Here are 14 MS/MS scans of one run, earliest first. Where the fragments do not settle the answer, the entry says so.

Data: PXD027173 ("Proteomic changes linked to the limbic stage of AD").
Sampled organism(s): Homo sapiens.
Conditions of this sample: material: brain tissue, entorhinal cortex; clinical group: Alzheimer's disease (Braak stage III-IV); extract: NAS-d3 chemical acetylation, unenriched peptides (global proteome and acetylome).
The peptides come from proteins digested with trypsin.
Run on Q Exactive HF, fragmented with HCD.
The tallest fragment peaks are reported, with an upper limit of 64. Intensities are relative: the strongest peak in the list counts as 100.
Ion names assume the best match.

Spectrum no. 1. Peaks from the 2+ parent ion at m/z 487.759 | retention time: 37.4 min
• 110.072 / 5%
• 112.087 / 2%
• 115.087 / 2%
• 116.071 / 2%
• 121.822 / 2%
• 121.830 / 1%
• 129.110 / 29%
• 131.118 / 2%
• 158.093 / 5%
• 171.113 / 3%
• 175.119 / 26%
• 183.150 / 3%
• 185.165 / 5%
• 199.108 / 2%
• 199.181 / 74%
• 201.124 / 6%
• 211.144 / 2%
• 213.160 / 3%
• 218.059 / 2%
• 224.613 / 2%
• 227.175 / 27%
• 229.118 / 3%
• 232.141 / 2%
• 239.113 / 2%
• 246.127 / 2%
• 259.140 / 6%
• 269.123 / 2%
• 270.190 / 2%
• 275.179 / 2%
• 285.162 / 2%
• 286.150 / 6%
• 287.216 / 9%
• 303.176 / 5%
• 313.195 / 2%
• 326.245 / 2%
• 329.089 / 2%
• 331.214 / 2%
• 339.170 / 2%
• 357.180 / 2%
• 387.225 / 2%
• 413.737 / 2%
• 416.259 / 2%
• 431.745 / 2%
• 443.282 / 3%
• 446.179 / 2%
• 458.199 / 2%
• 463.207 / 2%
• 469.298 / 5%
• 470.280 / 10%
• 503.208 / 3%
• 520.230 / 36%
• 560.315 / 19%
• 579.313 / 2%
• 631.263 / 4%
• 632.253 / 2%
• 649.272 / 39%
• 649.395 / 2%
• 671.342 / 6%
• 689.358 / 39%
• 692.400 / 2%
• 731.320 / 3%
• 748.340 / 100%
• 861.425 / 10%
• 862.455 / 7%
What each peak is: imm(R-NH3) at 112.087, y(1)-NH3 at 158.093, y(1) at 175.119, internal IV-CO at 185.165, a(2) at 199.181, internal VE-CO at 201.124, internal IV at 213.160, internal GC[+57.0215] at 218.059, b(2) at 227.175, internal VE at 229.118, y(2)-NH3 at 286.150, y(2) at 303.176, b(3) at 326.245, y(3)-NH3 at 446.179, y(3) at 463.207, y(4)-NH3 at 503.208, y(4) at 520.230, y(5)-H2O at 631.263, y(5) at 649.272, y(6)-NH3 at 731.320, y(6) at 748.340, y(7) at 861.425
Candidates, best first:
  IIVEGC[+57.0215]QR (prob. 99%)
Chemical formula: C40H71N13O13S | Matched intensity: 65% | Peptide ends: one end was not made by the enzyme

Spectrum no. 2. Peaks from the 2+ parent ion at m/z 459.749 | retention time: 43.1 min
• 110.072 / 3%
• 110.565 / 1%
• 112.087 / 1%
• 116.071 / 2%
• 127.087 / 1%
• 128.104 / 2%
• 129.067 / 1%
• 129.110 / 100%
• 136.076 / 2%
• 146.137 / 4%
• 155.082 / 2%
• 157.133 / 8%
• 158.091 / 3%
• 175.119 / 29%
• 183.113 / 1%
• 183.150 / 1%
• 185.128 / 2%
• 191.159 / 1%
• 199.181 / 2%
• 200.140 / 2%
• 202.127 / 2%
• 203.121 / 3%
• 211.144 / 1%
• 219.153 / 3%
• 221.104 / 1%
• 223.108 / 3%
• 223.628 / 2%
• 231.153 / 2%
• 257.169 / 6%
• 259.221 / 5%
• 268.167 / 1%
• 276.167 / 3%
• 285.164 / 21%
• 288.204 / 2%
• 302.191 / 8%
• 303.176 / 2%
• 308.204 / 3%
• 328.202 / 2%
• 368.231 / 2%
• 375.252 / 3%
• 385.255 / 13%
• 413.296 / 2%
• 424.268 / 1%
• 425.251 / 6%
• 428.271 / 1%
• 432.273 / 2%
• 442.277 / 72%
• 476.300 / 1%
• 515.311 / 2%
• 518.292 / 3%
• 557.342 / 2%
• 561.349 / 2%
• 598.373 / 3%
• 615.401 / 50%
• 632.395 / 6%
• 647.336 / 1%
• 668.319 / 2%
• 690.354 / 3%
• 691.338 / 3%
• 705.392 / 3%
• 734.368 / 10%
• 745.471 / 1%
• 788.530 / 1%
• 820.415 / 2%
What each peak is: imm(R-NH3) at 112.087, a(2) at 157.133, y(1)-NH3 at 158.091, y(1) at 175.119, b(2) at 185.128, y(2) at 276.167, y(4) at 518.292, y(5) at 647.336, y(6) at 734.368
Candidates, best first:
  ALSEIETR (prob. 65%)

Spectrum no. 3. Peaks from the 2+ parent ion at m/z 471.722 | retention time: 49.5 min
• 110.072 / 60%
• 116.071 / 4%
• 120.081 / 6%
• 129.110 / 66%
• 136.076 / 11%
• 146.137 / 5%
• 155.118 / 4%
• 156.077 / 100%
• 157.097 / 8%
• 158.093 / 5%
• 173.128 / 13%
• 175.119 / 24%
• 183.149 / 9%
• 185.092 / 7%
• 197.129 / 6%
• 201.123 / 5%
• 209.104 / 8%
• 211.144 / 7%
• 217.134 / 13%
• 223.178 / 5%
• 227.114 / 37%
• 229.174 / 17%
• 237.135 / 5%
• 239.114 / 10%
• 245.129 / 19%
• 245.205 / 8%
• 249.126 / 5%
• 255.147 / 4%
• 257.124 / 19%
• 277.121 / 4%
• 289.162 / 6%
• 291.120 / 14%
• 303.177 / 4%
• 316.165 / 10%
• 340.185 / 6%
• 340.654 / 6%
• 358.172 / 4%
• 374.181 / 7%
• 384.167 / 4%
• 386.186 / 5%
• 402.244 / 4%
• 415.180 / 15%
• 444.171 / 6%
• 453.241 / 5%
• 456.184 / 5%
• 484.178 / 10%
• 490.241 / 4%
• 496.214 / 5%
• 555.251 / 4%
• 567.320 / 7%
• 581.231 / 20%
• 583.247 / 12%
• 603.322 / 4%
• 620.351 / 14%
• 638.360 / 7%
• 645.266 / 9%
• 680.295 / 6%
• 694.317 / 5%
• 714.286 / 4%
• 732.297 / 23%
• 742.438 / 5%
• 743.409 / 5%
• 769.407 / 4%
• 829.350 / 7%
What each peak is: imm(H) at 110.072, a(2) at 183.149, b(2) at 211.144, y(2) at 249.126, y(3) at 386.186, y(8)^2+ at 415.180, internal PSGSD at 444.171, internal PSGSDH at 581.231, y(6) at 645.266, b(7) at 694.317, y(7)-H2O at 714.286, y(7) at 732.297, y(8) at 829.350
Candidates, best first:
  LPSGSDHVM (prob. 80%)

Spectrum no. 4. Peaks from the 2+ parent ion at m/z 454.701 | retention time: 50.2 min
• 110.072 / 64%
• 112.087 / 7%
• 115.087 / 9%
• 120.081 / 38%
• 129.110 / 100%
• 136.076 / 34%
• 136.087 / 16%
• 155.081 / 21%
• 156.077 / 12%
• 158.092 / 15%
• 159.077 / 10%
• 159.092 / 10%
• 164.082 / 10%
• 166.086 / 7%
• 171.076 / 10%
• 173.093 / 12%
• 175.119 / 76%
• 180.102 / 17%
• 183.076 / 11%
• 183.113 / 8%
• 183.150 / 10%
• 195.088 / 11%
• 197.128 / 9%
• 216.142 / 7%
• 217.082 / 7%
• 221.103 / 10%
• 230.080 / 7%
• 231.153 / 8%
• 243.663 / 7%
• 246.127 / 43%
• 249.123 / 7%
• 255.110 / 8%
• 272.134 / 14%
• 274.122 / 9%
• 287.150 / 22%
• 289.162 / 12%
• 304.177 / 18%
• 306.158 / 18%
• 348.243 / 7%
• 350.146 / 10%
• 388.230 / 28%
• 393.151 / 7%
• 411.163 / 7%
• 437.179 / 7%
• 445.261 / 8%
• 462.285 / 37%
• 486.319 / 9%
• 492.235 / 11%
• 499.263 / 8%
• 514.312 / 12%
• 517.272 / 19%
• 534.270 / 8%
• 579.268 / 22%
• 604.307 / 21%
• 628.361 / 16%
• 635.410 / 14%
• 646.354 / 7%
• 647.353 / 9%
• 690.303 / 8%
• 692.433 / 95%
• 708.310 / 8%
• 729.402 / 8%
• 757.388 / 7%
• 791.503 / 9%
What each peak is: imm(R-NH3) at 112.087, y(1)-NH3 at 158.092, imm(W) at 159.092, a(2) at 173.093, y(1) at 175.119, b(2)-H2O at 183.076, y(2) at 306.158, y(3) at 492.235, y(4) at 579.268, y(5)-H2O at 690.303, y(5) at 708.310
Candidates, best first:
  EAESWMR (prob. 99%)
Chemical formula: C38H57N11O13S | Matched intensity: 18% | Peptide ends: one end was not made by the enzyme

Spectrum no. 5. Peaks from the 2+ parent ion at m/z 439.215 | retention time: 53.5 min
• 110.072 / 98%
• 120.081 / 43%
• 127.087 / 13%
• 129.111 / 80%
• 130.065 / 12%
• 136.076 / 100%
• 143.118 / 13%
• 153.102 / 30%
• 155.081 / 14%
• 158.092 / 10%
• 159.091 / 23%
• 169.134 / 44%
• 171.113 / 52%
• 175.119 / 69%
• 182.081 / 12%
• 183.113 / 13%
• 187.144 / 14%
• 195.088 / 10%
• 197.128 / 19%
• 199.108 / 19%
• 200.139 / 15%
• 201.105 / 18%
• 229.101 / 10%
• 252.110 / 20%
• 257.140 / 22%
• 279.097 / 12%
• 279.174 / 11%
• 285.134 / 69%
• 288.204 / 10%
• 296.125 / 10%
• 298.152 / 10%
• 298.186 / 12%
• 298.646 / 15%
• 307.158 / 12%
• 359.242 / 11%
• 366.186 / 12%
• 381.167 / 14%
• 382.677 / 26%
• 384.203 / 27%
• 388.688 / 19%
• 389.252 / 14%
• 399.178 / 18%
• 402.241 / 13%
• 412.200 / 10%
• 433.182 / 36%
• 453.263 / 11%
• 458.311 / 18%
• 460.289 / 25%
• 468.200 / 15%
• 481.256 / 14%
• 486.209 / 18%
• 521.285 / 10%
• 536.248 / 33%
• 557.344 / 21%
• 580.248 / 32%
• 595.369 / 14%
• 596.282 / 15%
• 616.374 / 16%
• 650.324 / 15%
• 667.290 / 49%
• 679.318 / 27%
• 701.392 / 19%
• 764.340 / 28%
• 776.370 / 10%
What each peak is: imm(H) at 110.072, imm(F) at 120.081, imm(Y) at 136.076, a(2) at 171.113, y(1) at 182.081, b(2) at 199.108, y(2)-NH3 at 279.097, y(2) at 296.125, internal VFH at 384.203, y(6)^2+ at 388.688, internal FHN at 399.178, y(3) at 433.182, internal PVFH at 481.256, y(4) at 580.248, y(5) at 679.318, y(6) at 776.370
Candidates, best first:
  TPVFHNY (prob. 90%)
Chemical formula: C42H56N10O11 | Matched intensity: 35% | Peptide ends: one end was not made by the enzyme

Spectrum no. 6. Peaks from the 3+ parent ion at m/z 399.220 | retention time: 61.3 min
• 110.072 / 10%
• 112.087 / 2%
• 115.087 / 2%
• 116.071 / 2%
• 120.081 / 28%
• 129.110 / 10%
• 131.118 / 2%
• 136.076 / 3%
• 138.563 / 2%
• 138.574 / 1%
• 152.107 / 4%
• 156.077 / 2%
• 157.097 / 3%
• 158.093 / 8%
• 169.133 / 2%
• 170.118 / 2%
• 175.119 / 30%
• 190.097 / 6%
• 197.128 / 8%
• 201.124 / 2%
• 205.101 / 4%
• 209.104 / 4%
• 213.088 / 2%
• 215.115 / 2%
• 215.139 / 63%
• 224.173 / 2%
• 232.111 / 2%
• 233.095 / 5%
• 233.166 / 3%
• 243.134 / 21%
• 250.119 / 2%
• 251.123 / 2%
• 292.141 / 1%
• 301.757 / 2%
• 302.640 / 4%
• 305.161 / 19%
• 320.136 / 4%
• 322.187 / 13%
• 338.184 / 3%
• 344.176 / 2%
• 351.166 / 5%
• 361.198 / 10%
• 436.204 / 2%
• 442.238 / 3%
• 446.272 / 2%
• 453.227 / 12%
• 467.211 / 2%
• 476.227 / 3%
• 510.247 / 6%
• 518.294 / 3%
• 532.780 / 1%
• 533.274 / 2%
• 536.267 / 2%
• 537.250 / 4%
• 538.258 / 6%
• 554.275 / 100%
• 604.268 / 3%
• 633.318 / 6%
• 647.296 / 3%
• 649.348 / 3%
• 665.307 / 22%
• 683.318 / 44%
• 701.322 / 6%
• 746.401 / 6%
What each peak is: imm(H) at 110.072, imm(R-NH3) at 112.087, y(1)-NH3 at 158.093, y(1) at 175.119, y(7)^2+ at 442.238, y(4) at 518.294, y(9)-H2O^2+ at 532.780, y(9)-NH3^2+ at 533.274, y(5) at 633.318, y(6) at 746.401
Candidates, best first:
  LQAHLDELTR (prob. 75%)

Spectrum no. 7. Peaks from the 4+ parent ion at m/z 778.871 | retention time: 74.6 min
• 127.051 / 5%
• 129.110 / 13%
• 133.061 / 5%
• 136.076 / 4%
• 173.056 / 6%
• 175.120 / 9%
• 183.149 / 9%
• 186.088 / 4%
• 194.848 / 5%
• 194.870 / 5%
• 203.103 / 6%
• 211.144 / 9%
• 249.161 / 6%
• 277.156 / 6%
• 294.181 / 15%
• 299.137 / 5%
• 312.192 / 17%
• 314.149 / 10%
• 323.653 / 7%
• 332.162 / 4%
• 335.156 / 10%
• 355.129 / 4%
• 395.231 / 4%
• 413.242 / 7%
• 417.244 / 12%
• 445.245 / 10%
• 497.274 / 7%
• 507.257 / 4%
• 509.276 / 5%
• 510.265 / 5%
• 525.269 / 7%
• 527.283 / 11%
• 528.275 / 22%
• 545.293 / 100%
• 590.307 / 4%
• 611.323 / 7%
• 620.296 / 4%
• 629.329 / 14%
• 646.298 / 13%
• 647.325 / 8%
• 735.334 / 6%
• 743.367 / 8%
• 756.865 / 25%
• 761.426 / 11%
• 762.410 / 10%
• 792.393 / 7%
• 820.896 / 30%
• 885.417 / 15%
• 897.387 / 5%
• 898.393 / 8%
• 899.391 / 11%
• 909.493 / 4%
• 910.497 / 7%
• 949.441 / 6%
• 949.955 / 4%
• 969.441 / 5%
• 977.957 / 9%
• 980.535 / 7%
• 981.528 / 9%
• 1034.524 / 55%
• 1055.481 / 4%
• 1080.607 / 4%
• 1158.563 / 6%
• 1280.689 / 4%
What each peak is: b(2) at 173.056, y(1) at 175.120, internal GAP[+15.9949]G at 299.137, y(6)^2+ at 323.653, internal PIGQE at 525.269, internal PIGHQG at 590.307, y(6) at 646.298, y(15)^2+ at 756.865, y(16)^2+ at 792.393, y(17)^2+ at 820.896, y(18)^2+ at 885.417, y(19)^2+ at 949.441, y(20)-NH3^2+ at 969.441, y(20)^2+ at 977.957, b(12) at 1158.563
Candidates, best first:
  GDEGPIGHQGPIGQEGAP[+15.9949]GRP[+15.9949]GSP[+15.9949]GLP[+15.9949]GMP[+15.9949]GR (prob. 20%)
  GDEGPIGHQGPIGQEGAP[+15.9949]GRP[+15.9949]GSP[+15.9949]GLP[+15.9949]GM[+15.9949]PGR (prob. 10%)
  GDEGPIGHQGPIGQEGAP[+15.9949]GRP[+15.9949]GSP[+15.9949]GLPGM[+15.9949]P[+15.9949]GR (prob. 10%)

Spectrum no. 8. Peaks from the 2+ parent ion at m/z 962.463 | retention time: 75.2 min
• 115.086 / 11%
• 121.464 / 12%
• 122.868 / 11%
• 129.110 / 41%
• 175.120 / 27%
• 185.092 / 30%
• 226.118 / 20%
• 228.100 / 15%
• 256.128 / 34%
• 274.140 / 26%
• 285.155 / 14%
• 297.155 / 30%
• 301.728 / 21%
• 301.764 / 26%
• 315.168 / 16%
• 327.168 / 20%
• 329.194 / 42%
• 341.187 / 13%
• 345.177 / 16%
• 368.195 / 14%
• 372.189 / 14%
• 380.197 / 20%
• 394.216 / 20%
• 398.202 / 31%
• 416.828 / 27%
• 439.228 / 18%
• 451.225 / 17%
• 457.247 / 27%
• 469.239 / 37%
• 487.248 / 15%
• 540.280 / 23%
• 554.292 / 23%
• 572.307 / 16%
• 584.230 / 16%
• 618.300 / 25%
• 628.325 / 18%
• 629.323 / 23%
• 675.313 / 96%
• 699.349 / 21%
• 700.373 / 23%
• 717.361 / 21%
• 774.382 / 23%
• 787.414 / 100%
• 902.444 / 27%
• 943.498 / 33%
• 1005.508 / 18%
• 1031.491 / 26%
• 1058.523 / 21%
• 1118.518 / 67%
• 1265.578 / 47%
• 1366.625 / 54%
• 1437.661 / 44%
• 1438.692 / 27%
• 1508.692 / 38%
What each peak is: y(1) at 175.120, b(2)-H2O at 185.092, b(3)-H2O at 256.128, b(3) at 274.140, internal QVG at 285.155, internal TAAA at 315.168, b(4)-H2O at 327.168, b(4) at 345.177, b(5)-H2O at 398.202, b(6)-H2O at 469.239, b(6) at 487.248, b(7)-H2O at 540.280, y(8) at 618.300, y(9) at 675.313, y(10) at 774.382, y(11) at 902.444, y(12) at 1031.491, y(13) at 1118.518, y(14) at 1265.578, y(15) at 1366.625, y(16) at 1437.661, y(17) at 1508.692
Candidates, best first:
  TTAAAAATFSEQVGGGSGGAGR (prob. 99%)
Chemical formula: C78H126N26O31 | Matched intensity: 49% | Peptide ends: one end was not made by the enzyme

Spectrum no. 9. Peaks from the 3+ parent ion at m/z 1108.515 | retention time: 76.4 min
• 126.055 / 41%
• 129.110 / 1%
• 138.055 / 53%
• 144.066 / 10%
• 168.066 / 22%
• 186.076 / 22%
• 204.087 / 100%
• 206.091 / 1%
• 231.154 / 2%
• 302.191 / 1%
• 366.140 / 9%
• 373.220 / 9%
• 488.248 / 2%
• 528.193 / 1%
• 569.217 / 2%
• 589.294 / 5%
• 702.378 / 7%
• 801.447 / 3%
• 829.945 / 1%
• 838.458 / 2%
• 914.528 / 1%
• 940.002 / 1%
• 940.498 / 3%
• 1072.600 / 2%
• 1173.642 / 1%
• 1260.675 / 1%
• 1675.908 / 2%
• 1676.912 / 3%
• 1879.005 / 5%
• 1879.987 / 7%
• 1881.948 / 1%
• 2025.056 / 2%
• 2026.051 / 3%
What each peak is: y(3) at 373.220, y(4) at 488.248, y(5) at 589.294, y(6) at 702.378, y(7) at 801.447, y(8) at 914.528, y(10) at 1072.600, y(11) at 1173.642, y(12) at 1260.675
Candidates, best first:
  NDGGIYT[+79.9663]C[+57.0215]FAENNRGKANSTGTLVITDPTR isolated at M+1 (prob. 40%)
  NDGGIY[+79.9663]TC[+57.0215]FAENNRGKANSTGTLVITDPTR isolated at M+1 (prob. 35%)
  NDGGIYTC[+57.0215]FAENNRGKANS[+79.9663]TGTLVITDPTR isolated at M+1 (prob. 10%)

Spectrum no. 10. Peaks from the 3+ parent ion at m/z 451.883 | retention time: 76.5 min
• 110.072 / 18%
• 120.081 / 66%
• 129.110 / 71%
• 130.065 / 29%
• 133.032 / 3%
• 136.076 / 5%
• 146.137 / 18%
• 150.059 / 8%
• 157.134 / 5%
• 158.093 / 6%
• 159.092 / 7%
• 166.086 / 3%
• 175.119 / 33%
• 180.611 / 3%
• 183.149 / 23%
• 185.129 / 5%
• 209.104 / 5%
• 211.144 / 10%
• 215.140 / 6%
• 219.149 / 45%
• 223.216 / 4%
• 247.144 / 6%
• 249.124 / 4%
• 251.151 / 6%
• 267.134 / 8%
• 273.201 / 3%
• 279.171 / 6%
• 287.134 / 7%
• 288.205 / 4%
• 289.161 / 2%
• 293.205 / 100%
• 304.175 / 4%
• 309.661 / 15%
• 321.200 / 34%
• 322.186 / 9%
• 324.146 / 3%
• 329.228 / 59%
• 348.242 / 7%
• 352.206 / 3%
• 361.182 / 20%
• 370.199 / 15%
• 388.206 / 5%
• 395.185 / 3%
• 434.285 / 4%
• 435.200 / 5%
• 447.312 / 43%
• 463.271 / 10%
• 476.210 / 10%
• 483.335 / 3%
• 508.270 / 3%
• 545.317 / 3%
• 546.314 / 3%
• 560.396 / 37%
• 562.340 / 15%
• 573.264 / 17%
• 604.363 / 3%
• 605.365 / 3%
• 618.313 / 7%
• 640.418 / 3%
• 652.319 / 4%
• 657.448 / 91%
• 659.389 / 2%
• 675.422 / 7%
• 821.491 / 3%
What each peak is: imm(H) at 110.072, a(2) at 157.134, y(1)-NH3 at 158.093, imm(W) at 159.092, y(1) at 175.119, b(2) at 185.129, y(5)^2+ at 287.134, b(3)-H2O at 304.175, b(3) at 322.186, y(3) at 361.182, y(4) at 476.210, b(4) at 508.270, y(5) at 573.264
Candidates, best first:
  IAHWWSPDGER (prob. 90%)
Chemical formula: C62H84N18O17 | Matched intensity: 15% | Peptide ends: one end was not made by the enzyme

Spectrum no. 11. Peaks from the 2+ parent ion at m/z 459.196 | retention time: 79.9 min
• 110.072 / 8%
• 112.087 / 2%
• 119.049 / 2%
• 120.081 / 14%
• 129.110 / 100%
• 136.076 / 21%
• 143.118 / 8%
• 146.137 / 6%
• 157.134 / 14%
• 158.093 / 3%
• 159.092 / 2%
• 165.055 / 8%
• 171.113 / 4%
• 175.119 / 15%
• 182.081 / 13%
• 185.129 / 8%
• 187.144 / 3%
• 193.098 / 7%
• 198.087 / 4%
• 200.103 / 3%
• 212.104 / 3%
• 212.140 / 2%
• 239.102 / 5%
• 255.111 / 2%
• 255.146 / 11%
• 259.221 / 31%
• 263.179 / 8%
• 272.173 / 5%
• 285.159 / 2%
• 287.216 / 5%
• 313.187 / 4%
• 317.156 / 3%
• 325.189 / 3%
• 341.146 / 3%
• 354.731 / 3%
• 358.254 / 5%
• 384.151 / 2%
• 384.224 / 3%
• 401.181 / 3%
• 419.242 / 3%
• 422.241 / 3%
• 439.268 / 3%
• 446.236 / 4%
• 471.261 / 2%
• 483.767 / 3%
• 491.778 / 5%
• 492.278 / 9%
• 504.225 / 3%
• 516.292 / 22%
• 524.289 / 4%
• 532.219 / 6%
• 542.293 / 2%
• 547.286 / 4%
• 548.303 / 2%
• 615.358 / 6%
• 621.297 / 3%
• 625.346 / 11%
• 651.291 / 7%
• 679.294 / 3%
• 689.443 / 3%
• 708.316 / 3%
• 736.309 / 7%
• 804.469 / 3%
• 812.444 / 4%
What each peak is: imm(R-NH3) at 112.087, imm(F) at 120.081, imm(Y) at 136.076, y(1) at 182.081, y(2) at 239.102, b(2)-NH3 at 255.111, b(3)-NH3 at 384.151, b(3) at 401.181, a(4) at 504.225, b(4) at 532.219, a(5) at 651.291, b(5) at 679.294, a(6) at 708.316, b(6) at 736.309
Candidates, best first:
  DREMFGY (prob. 35%)

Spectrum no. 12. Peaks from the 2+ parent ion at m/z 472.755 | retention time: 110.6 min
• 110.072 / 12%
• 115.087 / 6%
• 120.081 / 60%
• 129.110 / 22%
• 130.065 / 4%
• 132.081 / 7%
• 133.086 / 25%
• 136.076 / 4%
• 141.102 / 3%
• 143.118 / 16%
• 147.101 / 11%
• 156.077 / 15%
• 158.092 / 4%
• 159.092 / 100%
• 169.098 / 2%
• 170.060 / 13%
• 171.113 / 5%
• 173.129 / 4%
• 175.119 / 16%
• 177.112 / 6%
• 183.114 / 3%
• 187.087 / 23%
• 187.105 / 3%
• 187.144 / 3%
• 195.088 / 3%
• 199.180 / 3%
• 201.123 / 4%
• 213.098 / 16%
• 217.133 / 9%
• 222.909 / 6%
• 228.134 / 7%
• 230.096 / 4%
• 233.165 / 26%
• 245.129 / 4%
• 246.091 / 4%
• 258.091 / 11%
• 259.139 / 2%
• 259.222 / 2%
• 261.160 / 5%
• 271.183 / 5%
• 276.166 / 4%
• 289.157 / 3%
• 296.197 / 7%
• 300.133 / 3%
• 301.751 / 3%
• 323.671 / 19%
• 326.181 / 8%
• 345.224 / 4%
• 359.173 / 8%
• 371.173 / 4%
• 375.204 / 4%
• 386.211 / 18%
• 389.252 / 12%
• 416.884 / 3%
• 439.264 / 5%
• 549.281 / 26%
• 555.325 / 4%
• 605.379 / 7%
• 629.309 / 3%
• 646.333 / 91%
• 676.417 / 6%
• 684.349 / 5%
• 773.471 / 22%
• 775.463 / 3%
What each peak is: imm(H) at 110.072, imm(F) at 120.081, y(1) at 156.077, y(2)-H2O at 195.088, y(2) at 213.098, a(2) at 233.165, b(2) at 261.160, y(3) at 326.181, internal INM at 359.173, b(3) at 375.204, y(4) at 439.264, y(6) at 684.349
Candidates, best first:
  FINMLLGH (prob. 90%)
Chemical formula: C44H69N11O10S | Matched intensity: 22% | Peptide ends: one end was not made by the enzyme

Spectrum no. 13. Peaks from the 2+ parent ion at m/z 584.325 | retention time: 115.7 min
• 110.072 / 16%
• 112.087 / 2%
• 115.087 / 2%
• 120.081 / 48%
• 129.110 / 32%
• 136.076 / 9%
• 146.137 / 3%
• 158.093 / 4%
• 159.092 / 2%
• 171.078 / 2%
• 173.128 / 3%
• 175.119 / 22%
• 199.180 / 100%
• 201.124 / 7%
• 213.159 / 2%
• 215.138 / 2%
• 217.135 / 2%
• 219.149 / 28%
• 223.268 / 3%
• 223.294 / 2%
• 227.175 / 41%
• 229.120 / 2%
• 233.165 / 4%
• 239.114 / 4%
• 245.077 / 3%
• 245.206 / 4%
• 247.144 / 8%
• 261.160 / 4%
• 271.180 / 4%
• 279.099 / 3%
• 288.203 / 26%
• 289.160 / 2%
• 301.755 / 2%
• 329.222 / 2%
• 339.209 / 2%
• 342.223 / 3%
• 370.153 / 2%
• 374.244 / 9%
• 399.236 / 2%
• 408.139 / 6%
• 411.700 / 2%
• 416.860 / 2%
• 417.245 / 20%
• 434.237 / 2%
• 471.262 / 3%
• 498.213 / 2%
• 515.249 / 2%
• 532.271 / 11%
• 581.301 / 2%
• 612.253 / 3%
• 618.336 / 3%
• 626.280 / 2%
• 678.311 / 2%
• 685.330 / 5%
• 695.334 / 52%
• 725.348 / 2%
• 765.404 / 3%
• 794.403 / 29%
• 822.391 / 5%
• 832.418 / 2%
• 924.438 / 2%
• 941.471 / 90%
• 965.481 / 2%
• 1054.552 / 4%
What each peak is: imm(R-NH3) at 112.087, imm(F) at 120.081, imm(Y) at 136.076, y(1)-NH3 at 158.093, y(1) at 175.119, a(2) at 199.180, internal FV-CO at 219.149, b(2) at 227.175, internal IF-CO at 233.165, internal DE at 245.077, internal FV at 247.144, internal IF at 261.160, y(2)-NH3 at 271.180, internal YD at 279.099, y(2) at 288.203, b(3) at 374.244, y(3)-H2O at 399.236, internal YDE at 408.139, y(3) at 417.245, y(4)-NH3 at 515.249, y(4) at 532.271, y(5)-NH3 at 678.311, y(5) at 695.334, y(6) at 794.403, y(7)-NH3 at 924.438, y(7) at 941.471, y(8) at 1054.552
Candidates, best first:
  LIFVYDEIR (prob. 99%)
Chemical formula: C56H86N12O15 | Matched intensity: 80% | Peptide ends: one end was not made by the enzyme

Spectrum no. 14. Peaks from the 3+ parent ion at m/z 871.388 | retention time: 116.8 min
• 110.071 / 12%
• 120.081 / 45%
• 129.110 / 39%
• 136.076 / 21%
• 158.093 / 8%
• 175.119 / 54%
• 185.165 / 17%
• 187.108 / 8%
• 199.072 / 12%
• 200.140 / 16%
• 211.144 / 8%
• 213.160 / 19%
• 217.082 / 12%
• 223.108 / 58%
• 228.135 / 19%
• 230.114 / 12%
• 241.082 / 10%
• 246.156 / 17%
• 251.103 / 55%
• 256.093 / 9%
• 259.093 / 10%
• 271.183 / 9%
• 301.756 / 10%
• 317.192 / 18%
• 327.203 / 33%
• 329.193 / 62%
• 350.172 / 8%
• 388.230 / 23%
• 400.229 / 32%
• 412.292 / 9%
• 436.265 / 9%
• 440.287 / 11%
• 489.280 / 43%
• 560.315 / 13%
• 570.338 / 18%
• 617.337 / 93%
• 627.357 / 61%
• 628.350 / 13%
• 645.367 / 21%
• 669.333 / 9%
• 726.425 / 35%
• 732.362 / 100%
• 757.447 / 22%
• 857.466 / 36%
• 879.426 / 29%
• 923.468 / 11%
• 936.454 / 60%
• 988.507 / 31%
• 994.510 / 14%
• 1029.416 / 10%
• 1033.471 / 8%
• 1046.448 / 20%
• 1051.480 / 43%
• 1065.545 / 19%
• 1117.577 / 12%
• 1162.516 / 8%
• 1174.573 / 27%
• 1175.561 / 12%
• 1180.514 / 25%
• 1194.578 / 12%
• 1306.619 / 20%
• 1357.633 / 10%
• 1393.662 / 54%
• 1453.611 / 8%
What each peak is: imm(F) at 120.081, y(1)-NH3 at 158.093, y(1) at 175.119, a(2) at 185.165, internal SE-H2O at 199.072, internal LN-CO at 200.140, b(2) at 213.160, internal SE at 217.082, internal LN at 228.135, internal GAT at 230.114, internal EE-H2O at 241.082, y(2) at 246.156, internal EE at 259.093, y(3) at 317.192, b(3) at 327.203, y(4) at 388.230, a(4) at 412.292, b(4) at 440.287, y(5) at 489.280, y(6) at 560.315, y(7) at 617.337, b(6)-H2O at 669.333, y(8) at 732.362, y(9) at 879.426, y(10) at 936.454, b(9)-NH3 at 1029.416, y(11)-H2O at 1033.471, b(9) at 1046.448, y(11) at 1051.480, y(12)-H2O at 1162.516, y(12) at 1180.514, y(15) at 1453.611
Candidates, best first:
  VLNIC[+57.0215]SDDELGSEEDGFDGATAAAR (prob. 99%)
Chemical formula: C106H166N30O45S | Matched intensity: 51% | Peptide ends: one end was not made by the enzyme